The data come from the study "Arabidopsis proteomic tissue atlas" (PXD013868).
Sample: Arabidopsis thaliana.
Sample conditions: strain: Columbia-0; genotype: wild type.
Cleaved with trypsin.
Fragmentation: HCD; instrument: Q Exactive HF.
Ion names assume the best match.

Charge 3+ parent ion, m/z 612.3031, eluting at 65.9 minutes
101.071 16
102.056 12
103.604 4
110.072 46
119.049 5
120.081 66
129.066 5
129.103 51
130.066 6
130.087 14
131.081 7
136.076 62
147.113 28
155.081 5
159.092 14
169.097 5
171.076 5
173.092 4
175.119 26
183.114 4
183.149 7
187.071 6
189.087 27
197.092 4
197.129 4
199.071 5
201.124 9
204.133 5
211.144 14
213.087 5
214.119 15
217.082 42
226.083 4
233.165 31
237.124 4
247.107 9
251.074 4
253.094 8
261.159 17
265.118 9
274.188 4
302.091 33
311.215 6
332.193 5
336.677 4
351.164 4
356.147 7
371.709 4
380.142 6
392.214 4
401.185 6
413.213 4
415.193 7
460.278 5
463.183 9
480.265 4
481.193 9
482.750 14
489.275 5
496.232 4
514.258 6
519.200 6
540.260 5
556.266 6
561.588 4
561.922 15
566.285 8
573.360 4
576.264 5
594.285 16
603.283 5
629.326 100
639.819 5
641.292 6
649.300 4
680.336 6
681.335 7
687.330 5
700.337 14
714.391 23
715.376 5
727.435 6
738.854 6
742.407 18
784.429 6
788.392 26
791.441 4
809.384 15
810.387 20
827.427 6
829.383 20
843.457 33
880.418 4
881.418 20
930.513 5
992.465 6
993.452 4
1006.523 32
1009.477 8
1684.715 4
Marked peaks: 147.113 y1; 460.278 y4; 573.360 y5; 791.441 y7; 1006.523 y9; 514.258 b4; 700.337 b5; 829.383 b6; 415.193 b6(2+); 129.103 y1-H2O; 130.087 y1-NH3; 130.066 y2-NH3(2+); 727.435 y7-CH4SO; 120.081 b2-NH3(2+); 101.071 imm. Q; 102.056 imm. E; 159.092 imm. W
Call: VREEWESQAM[Oxidation]LAIEK, confident, 98%
Mods: oxidation on M10 | Precursor mass error: -3.1 ppm | Explained intensity: 24% | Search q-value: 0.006 | Measured neutral mass: 1833.887 Da | Residues whose order the peaks leave open: V1-E4, S7-Q8, A9-M10, A12-E14
Looks chimeric with: VNQAEAEFWK, charge 2, m/z 611.30; its peaks: 214.119 b2; 413.213 b4; 680.336 y5; 809.384 y6; 880.418 y7